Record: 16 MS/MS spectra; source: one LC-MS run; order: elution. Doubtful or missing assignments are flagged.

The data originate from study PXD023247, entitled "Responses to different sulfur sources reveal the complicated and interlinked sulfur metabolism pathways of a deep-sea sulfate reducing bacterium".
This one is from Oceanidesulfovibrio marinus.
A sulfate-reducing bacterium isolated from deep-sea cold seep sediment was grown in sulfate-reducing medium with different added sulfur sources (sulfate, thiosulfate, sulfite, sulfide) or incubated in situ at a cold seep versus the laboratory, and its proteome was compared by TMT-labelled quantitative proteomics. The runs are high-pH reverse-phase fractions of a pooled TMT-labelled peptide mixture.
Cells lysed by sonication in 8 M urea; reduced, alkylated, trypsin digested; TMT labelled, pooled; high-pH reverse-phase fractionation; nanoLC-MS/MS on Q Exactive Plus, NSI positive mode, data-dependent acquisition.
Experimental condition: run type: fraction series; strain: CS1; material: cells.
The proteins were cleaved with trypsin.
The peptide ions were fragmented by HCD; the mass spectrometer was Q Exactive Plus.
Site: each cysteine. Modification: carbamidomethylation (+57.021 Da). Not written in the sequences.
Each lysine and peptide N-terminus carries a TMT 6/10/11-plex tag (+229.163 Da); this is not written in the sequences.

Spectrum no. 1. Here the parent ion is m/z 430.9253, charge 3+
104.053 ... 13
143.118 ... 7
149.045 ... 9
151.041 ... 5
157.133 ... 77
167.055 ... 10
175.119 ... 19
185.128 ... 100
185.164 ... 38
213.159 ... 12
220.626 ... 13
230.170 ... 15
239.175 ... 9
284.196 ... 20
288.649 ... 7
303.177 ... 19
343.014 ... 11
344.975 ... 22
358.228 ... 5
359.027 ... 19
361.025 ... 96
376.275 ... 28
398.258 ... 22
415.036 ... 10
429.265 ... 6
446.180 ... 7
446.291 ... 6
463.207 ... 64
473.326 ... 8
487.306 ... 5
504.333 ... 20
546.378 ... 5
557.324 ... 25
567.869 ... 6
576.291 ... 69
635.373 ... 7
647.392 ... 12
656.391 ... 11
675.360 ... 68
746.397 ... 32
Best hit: QAQVMQK
Posterior probability: 0.90
Lower-ranked matches: nothing close
Elemental formula: C50[13C]8H101N13[15N]2O15S
Calculated monoisotopic mass: 1289.7531 Da
Matched intensity: 14%
Protein: Nucleoid-associated protein DQK91_10165 (DQK91_10165, A0A6P1ZI40)
What each peak is:
m/z 104.053: imm(M)
m/z 230.170: intact tag
m/z 358.228: b1
m/z 376.275: y1
m/z 429.265: b2
m/z 487.306: y2-NH3
m/z 504.333: y2
m/z 557.324: b3
m/z 635.373: y3
m/z 656.391: b4

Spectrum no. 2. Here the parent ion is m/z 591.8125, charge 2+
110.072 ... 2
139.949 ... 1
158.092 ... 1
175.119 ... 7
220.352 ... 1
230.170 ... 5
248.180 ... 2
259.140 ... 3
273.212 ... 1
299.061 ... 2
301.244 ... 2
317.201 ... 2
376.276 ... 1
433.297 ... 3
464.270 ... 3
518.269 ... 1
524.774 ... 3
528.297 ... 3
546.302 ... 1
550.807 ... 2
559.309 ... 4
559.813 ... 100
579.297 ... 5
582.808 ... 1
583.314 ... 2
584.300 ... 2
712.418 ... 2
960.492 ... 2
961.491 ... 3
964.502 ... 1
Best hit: GAAM(ox)LSMTR
Posterior probability: 0.45
Lower-ranked matches: GAAMLSM(ox)TR (confidence 0.15); something else (confidence 0.40)
These differ only in where the modification sits.
What each peak is for the first candidate:
m/z 158.092: y1-NH3
m/z 175.119: y1
m/z 230.170: intact tag
m/z 259.140: y2-NH3
m/z 559.813: precursor-CH4SO^2+
m/z 582.808: precursor-H2O^2+
m/z 583.314: precursor-H2O^2+ M+1
m/z 712.418: b6-CH4SO

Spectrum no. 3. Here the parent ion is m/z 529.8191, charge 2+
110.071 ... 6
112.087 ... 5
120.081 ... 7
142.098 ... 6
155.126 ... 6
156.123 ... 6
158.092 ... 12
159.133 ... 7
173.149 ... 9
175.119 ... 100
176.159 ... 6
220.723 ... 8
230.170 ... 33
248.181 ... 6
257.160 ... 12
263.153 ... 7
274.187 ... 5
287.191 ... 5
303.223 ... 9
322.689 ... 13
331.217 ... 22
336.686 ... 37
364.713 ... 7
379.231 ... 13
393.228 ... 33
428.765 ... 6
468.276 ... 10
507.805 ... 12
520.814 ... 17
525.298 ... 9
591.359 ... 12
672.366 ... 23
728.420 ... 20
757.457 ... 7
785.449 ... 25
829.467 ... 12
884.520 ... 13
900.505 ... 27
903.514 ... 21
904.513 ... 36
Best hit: THGFLVR
Posterior probability: 0.99
Lower-ranked matches: nothing close
Elemental formula: C46[13C]4H80N13[15N]O11
Calculated monoisotopic mass: 1057.6236 Da
Matched intensity: 67%
Protein: Large ribosomal subunit protein bL34 (rpmH, A0A6P1ZML3)
What each peak is:
m/z 110.071: imm(H)
m/z 112.087: imm(R-NH3)
m/z 120.081: imm(F)
m/z 158.092: y1-NH3
m/z 175.119: y1
m/z 230.170: intact tag
m/z 257.160: y2-NH3
m/z 274.187: y2
m/z 303.223: a1
m/z 331.217: b1
m/z 336.686: b4^2+
m/z 364.713: y6^2+
m/z 393.228: b5^2+
m/z 468.276: b2
m/z 520.814: precursor-H2O^2+
m/z 525.298: b3
m/z 591.359: y5
m/z 672.366: b4
m/z 728.420: y6
m/z 757.457: a5
m/z 785.449: b5
m/z 884.520: b6

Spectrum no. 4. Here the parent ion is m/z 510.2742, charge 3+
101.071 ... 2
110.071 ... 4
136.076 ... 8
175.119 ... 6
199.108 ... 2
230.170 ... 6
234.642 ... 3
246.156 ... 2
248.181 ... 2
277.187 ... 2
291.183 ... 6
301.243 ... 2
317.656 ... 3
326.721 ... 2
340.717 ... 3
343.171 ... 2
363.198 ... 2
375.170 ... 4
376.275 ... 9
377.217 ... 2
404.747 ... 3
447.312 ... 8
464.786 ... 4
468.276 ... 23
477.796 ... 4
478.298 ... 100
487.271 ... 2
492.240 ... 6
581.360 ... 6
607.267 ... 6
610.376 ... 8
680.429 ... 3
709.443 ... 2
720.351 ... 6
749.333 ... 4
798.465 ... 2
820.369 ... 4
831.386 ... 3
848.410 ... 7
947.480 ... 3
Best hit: EQM(ox)DAVYAK
Posterior probability: 0.99
Lower-ranked matches: nothing close
Elemental formula: C61[13C]8H111N13[15N]2O21S
Calculated monoisotopic mass: 1527.8009 Da
Matched intensity: 20%
Protein: PilZ domain-containing protein (DQK91_12065, A0A6P1ZFC4)
What each peak is:
m/z 101.071: imm(Q)
m/z 136.076: imm(Y)
m/z 230.170: intact tag
m/z 376.275: y1
m/z 447.312: y2
m/z 487.271: b2
m/z 610.376: y3
m/z 709.443: y4
m/z 749.333: b4
m/z 820.369: b5

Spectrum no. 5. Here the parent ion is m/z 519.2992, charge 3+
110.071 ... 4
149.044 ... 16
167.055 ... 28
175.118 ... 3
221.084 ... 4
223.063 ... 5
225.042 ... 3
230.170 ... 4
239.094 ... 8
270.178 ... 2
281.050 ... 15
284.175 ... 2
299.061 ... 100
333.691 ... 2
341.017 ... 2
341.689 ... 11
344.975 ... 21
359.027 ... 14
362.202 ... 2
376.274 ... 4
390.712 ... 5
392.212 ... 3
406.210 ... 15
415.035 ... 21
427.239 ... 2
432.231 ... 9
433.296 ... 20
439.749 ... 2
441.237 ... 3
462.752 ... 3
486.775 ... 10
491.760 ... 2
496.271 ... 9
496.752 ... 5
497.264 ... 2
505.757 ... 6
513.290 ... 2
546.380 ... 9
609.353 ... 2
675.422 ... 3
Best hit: EHIGGGTELGK
Posterior probability: 0.99
Lower-ranked matches: nothing close
Elemental formula: C62[13C]8H116N16[15N]2O21
Calculated monoisotopic mass: 1554.8772 Da
Matched intensity: 23%
Protein: Adenylate kinase (adk, A0A6P1ZIH6)
What each peak is:
m/z 110.071: imm(H)
m/z 230.170: intact tag
m/z 333.691: b4^2+
m/z 362.202: b5^2+
m/z 376.274: y1
m/z 390.712: b6^2+
m/z 432.231: b7-H2O^2+
m/z 433.296: y2
m/z 441.237: b7^2+
m/z 496.271: b2
m/z 496.752: b8-H2O^2+
m/z 505.757: b8^2+
m/z 513.290: precursor-H2O^3+
m/z 546.380: y3
m/z 609.353: b3
m/z 675.422: y4

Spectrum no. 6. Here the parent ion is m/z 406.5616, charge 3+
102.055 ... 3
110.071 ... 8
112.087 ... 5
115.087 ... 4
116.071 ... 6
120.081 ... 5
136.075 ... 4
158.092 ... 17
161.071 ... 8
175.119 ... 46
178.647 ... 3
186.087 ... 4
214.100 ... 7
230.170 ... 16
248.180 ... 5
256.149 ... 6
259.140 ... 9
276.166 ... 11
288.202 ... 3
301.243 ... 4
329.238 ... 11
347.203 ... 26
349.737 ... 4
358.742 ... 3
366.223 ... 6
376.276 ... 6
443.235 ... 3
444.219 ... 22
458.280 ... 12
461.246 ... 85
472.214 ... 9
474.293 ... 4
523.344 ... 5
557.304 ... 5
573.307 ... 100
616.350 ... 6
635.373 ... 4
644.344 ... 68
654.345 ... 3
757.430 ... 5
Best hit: VEDALNATR
Posterior probability: 0.99
Lower-ranked matches: nothing close
Elemental formula: C48[13C]4H89N14[15N]O18
Calculated monoisotopic mass: 1216.6615 Da
Matched intensity: 82%
Protein: Chaperonin GroEL (groL, A0A6P1ZMB9)
What each peak is:
m/z 102.055: imm(E)
m/z 112.087: imm(R-NH3)
m/z 158.092: y1-NH3
m/z 175.119: y1
m/z 186.087: internal NA
m/z 230.170: intact tag
m/z 259.140: y2-NH3
m/z 276.166: y2
m/z 301.243: a1
m/z 329.238: b1
m/z 347.203: y3
m/z 443.235: y4-H2O
m/z 444.219: y4-NH3
m/z 458.280: b2
m/z 461.246: y4
m/z 557.304: y5-NH3
m/z 573.307: b3
m/z 616.350: a4
m/z 644.344: b4
m/z 757.430: b5

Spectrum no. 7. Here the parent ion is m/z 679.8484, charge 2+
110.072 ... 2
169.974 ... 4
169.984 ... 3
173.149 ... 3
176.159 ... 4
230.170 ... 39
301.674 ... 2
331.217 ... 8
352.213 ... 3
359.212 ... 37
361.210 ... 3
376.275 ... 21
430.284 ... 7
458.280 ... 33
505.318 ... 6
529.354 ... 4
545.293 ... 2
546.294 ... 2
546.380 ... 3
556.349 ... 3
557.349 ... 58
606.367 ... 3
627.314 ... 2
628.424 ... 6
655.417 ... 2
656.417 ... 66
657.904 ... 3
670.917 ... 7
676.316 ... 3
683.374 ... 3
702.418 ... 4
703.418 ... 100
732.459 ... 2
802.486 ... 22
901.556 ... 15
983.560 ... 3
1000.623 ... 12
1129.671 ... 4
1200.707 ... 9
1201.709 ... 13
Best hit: EAMDFCK
Posterior probability: 0.85
Lower-ranked matches: something else (confidence 0.15)
Elemental formula: C53[13C]8H97N11[15N]2O17S2
Calculated monoisotopic mass: 1357.6776 Da
Matched intensity: 21%
Protein: phosphoglycolate phosphatase (DQK91_12025, A0A6P1ZIB3)
What each peak is:
m/z 230.170: intact tag
m/z 331.217: a1
m/z 359.212: b1
m/z 376.275: y1
m/z 676.316: b4
m/z 683.374: y3
Probably co-isolated: EVVVPTEK, charge 2, m/z 679.92; its peaks: b2 458.280, y2 505.318, b3 557.349, y3 606.367, b4 656.417, y4 703.418, y5 802.486, y6 901.556, b7 983.560, y7 1000.623

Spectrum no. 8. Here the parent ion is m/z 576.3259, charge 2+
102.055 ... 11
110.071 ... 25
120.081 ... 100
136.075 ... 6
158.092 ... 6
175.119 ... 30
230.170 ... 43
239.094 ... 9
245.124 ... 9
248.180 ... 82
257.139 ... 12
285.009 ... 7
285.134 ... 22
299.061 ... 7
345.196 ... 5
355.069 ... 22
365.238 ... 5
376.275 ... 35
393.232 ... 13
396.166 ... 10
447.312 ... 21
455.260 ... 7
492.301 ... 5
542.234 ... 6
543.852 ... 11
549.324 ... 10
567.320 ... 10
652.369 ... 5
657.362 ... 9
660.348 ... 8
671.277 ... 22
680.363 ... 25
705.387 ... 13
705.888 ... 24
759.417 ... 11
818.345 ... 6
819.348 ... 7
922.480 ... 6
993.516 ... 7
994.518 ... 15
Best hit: YVGMPLSR
Posterior probability: 0.99
Lower-ranked matches: nothing close
Elemental formula: C49[13C]4H87N12[15N]O13S
Calculated monoisotopic mass: 1150.6372 Da
Matched intensity: 28%
What each peak is:
m/z 136.075: imm(Y)
m/z 158.092: y1-NH3
m/z 175.119: y1
m/z 230.170: intact tag
m/z 245.124: y2-NH3
m/z 365.238: a1
m/z 393.232: b1
m/z 455.260: y4-NH3
m/z 492.301: b2
m/z 549.324: b3
m/z 567.320: precursor-H2O^2+
m/z 652.369: a4
m/z 660.348: y6
m/z 680.363: b4
m/z 759.417: y7

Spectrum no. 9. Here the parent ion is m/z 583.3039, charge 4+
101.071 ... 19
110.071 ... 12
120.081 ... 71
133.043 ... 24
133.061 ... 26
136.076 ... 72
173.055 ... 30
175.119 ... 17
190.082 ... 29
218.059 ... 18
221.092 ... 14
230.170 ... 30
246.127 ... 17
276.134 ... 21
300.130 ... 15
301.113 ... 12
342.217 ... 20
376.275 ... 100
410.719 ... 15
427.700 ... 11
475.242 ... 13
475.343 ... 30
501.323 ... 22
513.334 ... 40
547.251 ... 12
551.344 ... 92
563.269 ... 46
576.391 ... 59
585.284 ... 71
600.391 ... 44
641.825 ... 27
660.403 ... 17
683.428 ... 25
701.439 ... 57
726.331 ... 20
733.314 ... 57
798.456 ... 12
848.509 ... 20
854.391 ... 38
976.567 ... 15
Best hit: SMDYQVEAGSENTLTVK
Posterior probability: 0.90
Lower-ranked matches: nothing close
Elemental formula: C94[13C]8H166N22[15N]2O35S
Calculated monoisotopic mass: 2329.1877 Da
Matched intensity: 32%
What each peak is:
m/z 101.071: imm(Q)
m/z 136.076: imm(Y)
m/z 230.170: intact tag
m/z 376.275: y1
m/z 475.343: y2
m/z 563.269: b3
m/z 576.391: y3
m/z 726.331: b4
m/z 854.391: b5

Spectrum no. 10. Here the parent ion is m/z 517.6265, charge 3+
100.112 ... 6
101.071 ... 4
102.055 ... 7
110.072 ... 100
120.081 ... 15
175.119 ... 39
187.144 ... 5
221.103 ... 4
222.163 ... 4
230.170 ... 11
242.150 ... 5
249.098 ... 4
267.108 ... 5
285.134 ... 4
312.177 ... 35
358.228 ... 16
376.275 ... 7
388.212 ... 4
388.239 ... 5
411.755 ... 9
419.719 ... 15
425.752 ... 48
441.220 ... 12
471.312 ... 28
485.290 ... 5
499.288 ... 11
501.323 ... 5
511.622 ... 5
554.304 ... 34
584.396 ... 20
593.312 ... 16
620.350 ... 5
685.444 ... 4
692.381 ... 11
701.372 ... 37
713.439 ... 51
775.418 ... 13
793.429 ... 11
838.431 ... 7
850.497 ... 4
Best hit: QILEHFLEHR
Posterior probability: 0.99
Lower-ranked matches: nothing close
Elemental formula: C68[13C]4H112N19[15N]O18
Calculated monoisotopic mass: 1549.8568 Da
Matched intensity: 83%
Protein: DNA gyrase subunit A (gyrA, A0A6P1ZJT4)
What each peak is:
m/z 101.071: imm(Q)
m/z 102.055: imm(E)
m/z 110.072: imm(H)
m/z 120.081: imm(F)
m/z 175.119: y1
m/z 230.170: intact tag
m/z 249.098: internal EH-H2O
m/z 267.108: internal EH
m/z 285.134: internal HF
m/z 312.177: y2
m/z 358.228: b1
m/z 419.719: y6^2+
m/z 425.752: b5^2+
m/z 441.220: y3
m/z 471.312: b2
m/z 499.288: b6^2+
m/z 511.622: precursor-H2O^3+
m/z 554.304: y4
m/z 584.396: b3
m/z 620.350: b8^2+
m/z 685.444: a4
m/z 701.372: y5
m/z 713.439: b4
m/z 838.431: y6
m/z 850.497: b5

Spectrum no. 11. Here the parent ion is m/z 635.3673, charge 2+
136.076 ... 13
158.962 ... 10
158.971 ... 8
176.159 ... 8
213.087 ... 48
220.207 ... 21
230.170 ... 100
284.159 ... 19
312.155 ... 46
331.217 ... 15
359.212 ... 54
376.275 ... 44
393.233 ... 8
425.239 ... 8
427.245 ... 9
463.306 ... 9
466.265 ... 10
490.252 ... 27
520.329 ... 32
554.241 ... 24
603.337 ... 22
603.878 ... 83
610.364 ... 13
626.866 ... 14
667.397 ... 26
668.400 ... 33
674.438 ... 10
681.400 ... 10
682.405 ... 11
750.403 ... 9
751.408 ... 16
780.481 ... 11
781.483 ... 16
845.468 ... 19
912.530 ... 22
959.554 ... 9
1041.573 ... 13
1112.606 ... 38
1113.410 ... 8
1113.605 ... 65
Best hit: EMLFGSK
Posterior probability: 0.99
Lower-ranked matches: nothing close
Elemental formula: C52[13C]8H98N10[15N]2O15S
Calculated monoisotopic mass: 1268.7204 Da
Matched intensity: 36%
Protein: Universal stress protein (DQK91_10555, A0A6P1ZHB9)
What each peak is:
m/z 230.170: intact tag
m/z 331.217: a1
m/z 359.212: b1
m/z 376.275: y1
m/z 463.306: y2
m/z 490.252: b2
m/z 520.329: y3
m/z 603.337: b3
m/z 667.397: y4
m/z 750.403: b4
m/z 780.481: y5

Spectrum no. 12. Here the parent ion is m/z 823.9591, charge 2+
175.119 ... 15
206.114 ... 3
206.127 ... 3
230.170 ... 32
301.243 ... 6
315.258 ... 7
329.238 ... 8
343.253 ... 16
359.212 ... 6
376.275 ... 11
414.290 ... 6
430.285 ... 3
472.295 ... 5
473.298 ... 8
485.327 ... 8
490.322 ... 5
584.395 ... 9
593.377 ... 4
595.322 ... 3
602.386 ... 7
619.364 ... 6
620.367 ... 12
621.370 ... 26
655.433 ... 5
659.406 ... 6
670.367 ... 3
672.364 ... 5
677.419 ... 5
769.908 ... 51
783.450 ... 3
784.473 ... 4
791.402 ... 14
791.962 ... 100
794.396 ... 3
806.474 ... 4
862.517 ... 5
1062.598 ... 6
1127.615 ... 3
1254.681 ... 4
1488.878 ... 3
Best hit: VTM(ox)GVLNGIGAVDR
Posterior probability: 0.60
Lower-ranked matches: something else (confidence 0.40)
What each peak is:
m/z 175.119: y1
m/z 230.170: intact tag
m/z 301.243: a1
m/z 329.238: b1
m/z 430.285: b2
m/z 791.962: precursor-CH4SO^2+
m/z 1254.681: y13-CH4SO

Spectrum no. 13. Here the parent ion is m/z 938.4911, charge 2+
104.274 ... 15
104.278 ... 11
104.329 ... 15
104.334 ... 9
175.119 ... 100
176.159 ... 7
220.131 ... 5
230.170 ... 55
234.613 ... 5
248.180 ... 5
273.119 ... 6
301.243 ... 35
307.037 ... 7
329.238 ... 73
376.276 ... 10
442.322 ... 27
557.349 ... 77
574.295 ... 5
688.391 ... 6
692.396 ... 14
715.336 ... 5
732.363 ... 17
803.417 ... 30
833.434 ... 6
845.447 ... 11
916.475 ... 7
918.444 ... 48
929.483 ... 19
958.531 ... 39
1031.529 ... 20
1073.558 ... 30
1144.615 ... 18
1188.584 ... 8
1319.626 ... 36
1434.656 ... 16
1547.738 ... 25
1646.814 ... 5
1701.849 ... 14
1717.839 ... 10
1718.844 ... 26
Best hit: VIDMDDIIGTGNIDR
Posterior probability: 0.99
Lower-ranked matches: nothing close
Elemental formula: C76[13C]4H135N20[15N]O28S
Calculated monoisotopic mass: 1874.9611 Da
Matched intensity: 82%
Protein: Polysaccharide export outer membrane protein (DQK91_16185, A0A6P1ZFG8)
What each peak is:
m/z 175.119: y1
m/z 230.170: intact tag
m/z 273.119: y2-NH3
m/z 301.243: a1
m/z 329.238: b1
m/z 442.322: b2
m/z 557.349: b3
m/z 574.295: y5
m/z 688.391: b4
m/z 715.336: y7-NH3
m/z 732.363: y7
m/z 803.417: b5
m/z 845.447: y8
m/z 918.444: b6
m/z 929.483: precursor-H2O^2+
m/z 958.531: y9
m/z 1031.529: b7
m/z 1073.558: y10
m/z 1144.615: b8
m/z 1188.584: y11
m/z 1319.626: y12
m/z 1434.656: y13
m/z 1547.738: y14
m/z 1701.849: b14

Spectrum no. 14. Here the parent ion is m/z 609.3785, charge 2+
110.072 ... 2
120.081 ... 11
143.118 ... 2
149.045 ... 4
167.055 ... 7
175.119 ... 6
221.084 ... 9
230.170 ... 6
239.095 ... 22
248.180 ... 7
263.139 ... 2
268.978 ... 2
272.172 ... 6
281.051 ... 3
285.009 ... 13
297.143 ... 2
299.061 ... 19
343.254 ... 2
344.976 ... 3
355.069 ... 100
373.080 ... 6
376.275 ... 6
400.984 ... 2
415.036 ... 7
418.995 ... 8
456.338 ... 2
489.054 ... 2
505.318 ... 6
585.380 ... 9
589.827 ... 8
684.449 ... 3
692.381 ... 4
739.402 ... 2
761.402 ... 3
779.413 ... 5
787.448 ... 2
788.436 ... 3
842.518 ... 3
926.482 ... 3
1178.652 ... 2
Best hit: MLLETILR
Posterior probability: 0.60
Lower-ranked matches: LIPSM(ox)RVR with an M+1 precursor (confidence 0.10); something else (confidence 0.30)
The evidence is split between these peptides.
What each peak is for the first candidate:
m/z 175.119: y1
m/z 230.170: intact tag

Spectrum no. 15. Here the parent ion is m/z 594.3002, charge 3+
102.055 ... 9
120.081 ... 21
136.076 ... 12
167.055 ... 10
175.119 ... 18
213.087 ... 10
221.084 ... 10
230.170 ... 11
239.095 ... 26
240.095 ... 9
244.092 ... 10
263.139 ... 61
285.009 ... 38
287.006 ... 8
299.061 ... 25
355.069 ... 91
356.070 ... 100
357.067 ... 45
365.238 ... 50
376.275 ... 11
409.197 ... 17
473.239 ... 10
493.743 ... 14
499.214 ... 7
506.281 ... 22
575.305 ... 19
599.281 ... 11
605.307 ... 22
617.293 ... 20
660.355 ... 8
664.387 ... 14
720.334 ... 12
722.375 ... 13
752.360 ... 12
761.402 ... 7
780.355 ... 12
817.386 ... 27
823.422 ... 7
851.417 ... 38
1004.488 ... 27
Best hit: MVDFEIPDAMLDR
Posterior probability: 0.99
Lower-ranked matches: nothing close
Elemental formula: C75[13C]4H126N17[15N]O24S2
Calculated monoisotopic mass: 1779.8738 Da
Matched intensity: 24%
Protein: Trigger factor (tig, A0A6P1ZGE1)
What each peak is:
m/z 102.055: imm(E)
m/z 120.081: imm(F)
m/z 175.119: y1
m/z 230.170: intact tag
m/z 409.197: y7^2+
m/z 575.305: b3
m/z 605.307: y5
m/z 720.334: y6
m/z 722.375: b4
m/z 817.386: y7
m/z 823.422: a5
m/z 851.417: b5

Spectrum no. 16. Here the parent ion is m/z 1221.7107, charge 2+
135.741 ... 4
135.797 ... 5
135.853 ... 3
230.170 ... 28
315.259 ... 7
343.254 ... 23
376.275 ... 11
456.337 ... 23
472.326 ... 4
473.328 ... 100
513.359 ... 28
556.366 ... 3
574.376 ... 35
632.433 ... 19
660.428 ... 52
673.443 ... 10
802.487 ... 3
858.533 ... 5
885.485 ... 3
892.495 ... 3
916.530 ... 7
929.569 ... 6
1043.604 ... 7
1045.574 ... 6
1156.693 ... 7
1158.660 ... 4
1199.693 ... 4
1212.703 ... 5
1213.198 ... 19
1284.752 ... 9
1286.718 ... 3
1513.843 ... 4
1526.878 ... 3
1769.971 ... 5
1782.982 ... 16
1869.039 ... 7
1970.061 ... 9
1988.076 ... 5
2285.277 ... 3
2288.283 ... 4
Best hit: LLGFPTANLQLENEVTPK
Posterior probability: 0.99
Lower-ranked matches: nothing close
Elemental formula: C106[13C]8H186N24[15N]2O32
Calculated monoisotopic mass: 2441.3936 Da
Matched intensity: 93%
Protein: Riboflavin biosynthesis protein (DQK91_03185, A0A6M4XED9)
What each peak is:
m/z 230.170: intact tag
m/z 315.259: a1
m/z 343.254: b1
m/z 376.275: y1
m/z 456.337: b2
m/z 473.328: y2
m/z 513.359: b3
m/z 556.366: y3-H2O
m/z 574.376: y3
m/z 632.433: a4
m/z 660.428: b4
m/z 673.443: y4
m/z 802.487: y5
m/z 858.533: b6
m/z 916.530: y6
m/z 929.569: b7
m/z 1043.604: b8
m/z 1045.574: y7
m/z 1156.693: b9
m/z 1158.660: y8
m/z 1212.703: precursor-H2O^2+
m/z 1213.198: precursor-NH3^2+
m/z 1284.752: b10
m/z 1286.718: y9
m/z 1513.843: y11
m/z 1526.878: b12
m/z 1769.971: b14
m/z 1782.982: y14
m/z 1869.039: b15
m/z 1970.061: b16